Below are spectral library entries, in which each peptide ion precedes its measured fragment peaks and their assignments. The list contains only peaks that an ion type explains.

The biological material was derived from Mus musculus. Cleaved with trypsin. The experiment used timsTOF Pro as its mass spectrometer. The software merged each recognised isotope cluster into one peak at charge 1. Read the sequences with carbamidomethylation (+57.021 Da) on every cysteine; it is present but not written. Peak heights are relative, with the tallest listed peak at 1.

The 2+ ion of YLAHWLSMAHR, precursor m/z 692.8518
485.250,0.03 = b4;
601.286,0.05 = y5;
643.339,0.02 = a5;
671.335,0.01 = b5;
714.371,0.07 = y6;
900.453,0.07 = y7;
1037.512,0.08 = y8;
1108.541,0.07 = y9;
1221.630,0.01 = y10;
1384.696,1.00 = precursor
Match probability: 0.99